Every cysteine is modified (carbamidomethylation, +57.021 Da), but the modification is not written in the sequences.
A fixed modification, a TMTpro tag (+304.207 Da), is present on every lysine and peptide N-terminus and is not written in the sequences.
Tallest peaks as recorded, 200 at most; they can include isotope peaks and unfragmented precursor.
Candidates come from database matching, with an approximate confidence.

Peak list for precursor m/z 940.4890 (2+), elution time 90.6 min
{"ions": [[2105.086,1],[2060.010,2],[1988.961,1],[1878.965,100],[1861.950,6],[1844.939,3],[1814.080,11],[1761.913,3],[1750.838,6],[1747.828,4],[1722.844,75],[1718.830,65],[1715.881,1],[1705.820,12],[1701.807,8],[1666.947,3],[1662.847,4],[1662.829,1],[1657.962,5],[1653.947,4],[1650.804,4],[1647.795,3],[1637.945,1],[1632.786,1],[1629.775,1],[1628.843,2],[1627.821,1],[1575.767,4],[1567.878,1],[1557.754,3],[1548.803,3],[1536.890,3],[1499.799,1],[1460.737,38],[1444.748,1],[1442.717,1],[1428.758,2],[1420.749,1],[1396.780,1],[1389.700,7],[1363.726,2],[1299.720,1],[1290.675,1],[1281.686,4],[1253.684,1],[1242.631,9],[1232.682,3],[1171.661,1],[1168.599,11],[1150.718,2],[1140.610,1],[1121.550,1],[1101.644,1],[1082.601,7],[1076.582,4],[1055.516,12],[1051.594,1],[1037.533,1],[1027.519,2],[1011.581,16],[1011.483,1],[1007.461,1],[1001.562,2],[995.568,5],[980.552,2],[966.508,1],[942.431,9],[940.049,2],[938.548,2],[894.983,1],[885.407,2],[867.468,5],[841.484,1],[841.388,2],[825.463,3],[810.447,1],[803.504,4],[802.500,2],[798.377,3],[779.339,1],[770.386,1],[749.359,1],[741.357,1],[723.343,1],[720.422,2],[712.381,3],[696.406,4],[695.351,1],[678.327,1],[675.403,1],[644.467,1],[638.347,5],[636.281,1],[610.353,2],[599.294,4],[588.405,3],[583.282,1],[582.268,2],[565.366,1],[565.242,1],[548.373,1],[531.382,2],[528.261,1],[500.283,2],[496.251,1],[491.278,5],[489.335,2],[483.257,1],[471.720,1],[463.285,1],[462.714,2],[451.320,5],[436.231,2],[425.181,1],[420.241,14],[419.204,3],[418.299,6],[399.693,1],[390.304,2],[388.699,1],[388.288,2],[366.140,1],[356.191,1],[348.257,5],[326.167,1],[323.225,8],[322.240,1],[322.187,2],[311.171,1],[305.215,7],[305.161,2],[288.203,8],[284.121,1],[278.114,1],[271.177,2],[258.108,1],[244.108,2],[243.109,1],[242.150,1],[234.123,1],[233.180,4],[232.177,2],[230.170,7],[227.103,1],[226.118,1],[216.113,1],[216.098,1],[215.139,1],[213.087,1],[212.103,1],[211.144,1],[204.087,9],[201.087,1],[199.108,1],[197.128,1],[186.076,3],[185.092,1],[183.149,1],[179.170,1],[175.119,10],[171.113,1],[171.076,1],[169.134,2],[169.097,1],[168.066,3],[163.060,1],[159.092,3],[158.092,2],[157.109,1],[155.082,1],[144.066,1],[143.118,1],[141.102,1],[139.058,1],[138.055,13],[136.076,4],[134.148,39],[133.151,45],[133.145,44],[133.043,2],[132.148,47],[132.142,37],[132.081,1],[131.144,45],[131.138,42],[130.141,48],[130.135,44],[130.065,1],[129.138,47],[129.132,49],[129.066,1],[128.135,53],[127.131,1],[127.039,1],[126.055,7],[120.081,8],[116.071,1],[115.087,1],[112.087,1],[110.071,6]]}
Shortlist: {"DAFCSGLLIYNFR": "99%"}
Modified residues: only the fixed ones
Calculated monoisotopic mass: 1878.9623 Da
Bond coverage: 12 of 12
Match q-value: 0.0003
Protein match: Ubiquitin-associated domain-containing protein 2 (Ubac2, F7FKE7)
Neutral mass: 1878.963 Da
Residues whose order the peaks leave open: none
Fragment ions: 112.087 imm R-NH3, 120.081 imm F, 127.131 reporter, 128.135 reporter, 129.132 reporter, 129.138 reporter, 130.135 reporter, 130.141 reporter, 131.138 reporter, 131.144 reporter, 132.142 reporter, 132.148 reporter, 133.043 imm C(cam), 133.145 reporter, 133.151 reporter, 134.148 reporter, 136.076 imm Y, 157.109 y1-H2O, 158.092 y1-NH3, 175.119 y1, 305.161 y2-NH3, 305.215 cleaved tag, 322.187 y2, 419.204 y3-NH3, 420.241 b1, 425.181 int YNF, 436.231 y3, 463.285 a2, 491.278 b2, 582.268 y4-NH3, 599.294 y4, 610.353 a3, 638.347 b3, 695.351 y11²⁺, 712.381 y5, 770.386 a4, 798.377 b4, 825.463 y6, 885.407 b5, 938.548 y7, 942.431 b6, 995.568 y8, 1027.519 a7, 1055.516 b7, 1082.601 y9, 1140.610 a8, 1168.599 b8, 1242.631 y10, 1253.684 a9, 1281.686 b9, 1389.700 y11, 1442.717 y12-H2O, 1444.748 b10, 1460.737 y12

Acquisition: The sample was sourced from Rattus norvegicus. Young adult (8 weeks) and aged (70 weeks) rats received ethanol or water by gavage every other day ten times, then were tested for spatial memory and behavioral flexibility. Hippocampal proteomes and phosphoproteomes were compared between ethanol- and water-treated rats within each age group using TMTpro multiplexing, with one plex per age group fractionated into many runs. The sample: material: hippocampus; time: aged (70 weeks old at start); tmt mix: ethanol gavage and water gavage rats; fraction: 13. The digest was prepared with trypsin. Which instrument? Q Exactive HF.